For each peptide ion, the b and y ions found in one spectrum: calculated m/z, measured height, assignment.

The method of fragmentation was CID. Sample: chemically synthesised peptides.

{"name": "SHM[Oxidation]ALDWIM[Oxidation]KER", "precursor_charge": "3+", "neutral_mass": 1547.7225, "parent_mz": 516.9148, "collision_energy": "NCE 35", "mz": [175.119,186.570,225.098,290.150,304.162,346.692,372.134,429.184,432.257,439.731,443.171,485.726,497.245,553.787,556.255,579.292,589.305,662.823,671.282,687.813,692.376,857.361,878.455], "intensity": [79,26,342,53,26,53,79,105,105,1000,53,105,237,53,53,237,211,605,395,53,79,105,26], "label": ["y1","b3^2+","b2","y4^2+","y2","y5^2+","b3","b7^2+","y3","y6^2+","b4","b8^2+","y7^2+","y8^2+","b5","y4","y9^2+","y10^2+","b6","b11^2+","y5","b7","y6"]}

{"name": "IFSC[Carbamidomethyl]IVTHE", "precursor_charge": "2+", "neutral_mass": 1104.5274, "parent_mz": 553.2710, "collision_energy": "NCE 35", "mz": [261.160,285.119,348.192,379.679,386.167,423.195,479.744,485.235,496.729,508.222,598.320,621.307,720.375,758.350,821.423,845.382,958.482,992.451], "intensity": [200,40,60,10,100,60,100,200,110,80,140,60,80,120,20,1000,50,90], "label": ["b2","y2","b3","y6^2+","y3","y7^2+","b8^2+","y4","y8^2+","b4","y5","b5","b6","y6","b7","y7","b8","y8"]}

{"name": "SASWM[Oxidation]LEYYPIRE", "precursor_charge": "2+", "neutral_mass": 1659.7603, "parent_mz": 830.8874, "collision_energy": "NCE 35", "mz": [417.246,514.298,541.779,579.223,615.297,677.362,692.307,708.337,751.853,757.361,787.371,840.425,969.468,984.413,1082.552,1147.476,1229.587,1244.529], "intensity": [40,1000,10,30,20,410,60,130,110,90,170,210,130,150,100,370,40,20], "label": ["y3","y4","y8^2+","b5","y9^2+","y5","b6","y10^2+","y11^2+","b12^2+","y12^2+","y6","y7","b8","y8","b9","y9","b10"]}

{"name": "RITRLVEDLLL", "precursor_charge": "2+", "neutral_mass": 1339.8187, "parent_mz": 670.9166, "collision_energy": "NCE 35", "mz": [370.250,434.772,492.285,527.341,536.324,548.827,592.866,605.369,640.425,1184.725], "intensity": [10,100,1000,20,50,90,30,130,20,20], "label": ["b6^2+","b7^2+","b8^2+","b4","y9^2+","b9^2+","y10^2+","b10^2+","b5","y10"]}

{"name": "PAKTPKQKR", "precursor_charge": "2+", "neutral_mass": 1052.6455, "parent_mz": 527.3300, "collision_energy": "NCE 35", "mz": [175.119,199.624,297.192,328.714,379.238,398.240,431.272,443.285,478.804,495.293,559.367,623.388,656.420,751.446,757.468,879.541,885.563,956.600], "intensity": [80,30,170,40,40,260,60,290,270,30,10,10,1000,20,570,180,100,20], "label": ["y1","b4^2+","b3","y5^2+","y6^2+","b4","y3","y7^2+","y8^2+","b5","y4","b6","y5","b7","y6","b8","y7","y8"]}

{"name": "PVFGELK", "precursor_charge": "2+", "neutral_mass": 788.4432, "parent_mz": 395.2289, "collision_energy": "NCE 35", "mz": [147.113,197.128,260.197,344.197,389.239,446.261,530.261,593.329,643.345,692.398], "intensity": [40,240,350,50,20,80,270,1000,30,120], "label": ["y1","b2","y2","b3","y3","y4","b5","y5","b6","y6"]}

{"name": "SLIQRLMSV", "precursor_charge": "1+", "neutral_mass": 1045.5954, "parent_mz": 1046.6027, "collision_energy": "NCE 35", "mz": [314.207,336.159,442.266,449.243,598.367,605.344,711.451,733.403,842.492,846.487,929.524,959.571], "intensity": [40,50,80,40,1000,220,240,160,430,140,700,60], "label": ["b3","y3","b4","y4","b5","y5","b6","y6","b7","y7","b8","y8"]}

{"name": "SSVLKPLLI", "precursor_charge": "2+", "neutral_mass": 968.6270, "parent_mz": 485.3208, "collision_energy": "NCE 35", "mz": [175.071,245.186,274.140,363.231,387.224,398.289,419.773,441.805,455.323,515.319,583.418,696.502,725.456,795.570,838.540], "intensity": [100,170,260,20,400,800,250,40,190,90,710,1000,260,340,710], "label": ["b2","y2","b3","b7^2+","b4","y7^2+","b8^2+","y8^2+","y4","b5","y5","y6","b7","y7","b8"]}

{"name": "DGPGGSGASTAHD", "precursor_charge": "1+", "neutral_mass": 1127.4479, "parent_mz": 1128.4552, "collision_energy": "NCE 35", "mz": [443.188,530.221,658.279,745.311,802.333,858.359,859.354,956.407,995.418,1013.428], "intensity": [20,40,30,10,40,20,90,110,410,1000], "label": ["y4","y5","y7","y8","y9","b11","y10","y11","b12","y12"]}

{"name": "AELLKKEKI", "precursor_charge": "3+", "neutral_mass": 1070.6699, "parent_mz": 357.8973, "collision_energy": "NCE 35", "mz": [201.087,259.171,260.197,314.171,323.218,342.226,379.760,389.239,427.255,436.302,470.795,500.824,517.334,645.429,758.513], "intensity": [170,20,10,40,40,60,120,10,60,1000,50,330,20,20,10], "label": ["b2","y4^2+","y2","b3","y5^2+","b6^2+","y6^2+","y3","b4","y7^2+","b8^2+","y8^2+","y4","y5","y6"]}

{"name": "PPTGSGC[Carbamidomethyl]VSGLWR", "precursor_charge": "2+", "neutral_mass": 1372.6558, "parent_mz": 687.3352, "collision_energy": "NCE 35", "mz": [353.182,359.206,361.198,439.221,440.214,474.282,497.235,511.248,531.304,539.759,590.282,618.336,638.809,657.266,717.404,756.334,843.367,877.435,900.388,934.456,1013.472,1021.488,1078.510,1179.557,1199.551,1276.610], "intensity": [30,10,80,30,40,40,20,20,110,20,40,210,1000,70,120,50,30,100,70,190,100,100,270,210,50,140], "label": ["b4","y6^2+","y2","y7^2+","b5","y3","b6","y9^2+","y4","y10^2+","y11^2+","y5","y12^2+","b7","y6","b8","b9","y7","b10","y8","b11","y9","y10","y11","b12","y12"]}

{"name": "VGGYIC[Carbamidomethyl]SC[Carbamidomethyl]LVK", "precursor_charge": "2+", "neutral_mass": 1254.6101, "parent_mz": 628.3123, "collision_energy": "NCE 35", "mz": [214.119,246.181,359.265,377.182,440.225,490.266,519.296,521.757,550.267,578.778,606.328,650.297,737.329,766.359,879.443,897.359,1010.443,1042.506,1099.527,1109.512,1156.549], "intensity": [30,30,40,130,70,180,90,100,120,150,320,50,60,1000,750,40,80,60,100,200,100], "label": ["b3","y2","y3","b4","y7^2+","b5","y4","y8^2+","y9^2+","y10^2+","y5","b6","b7","y6","y7","b8","b9","y8","y9","b10","y10"]}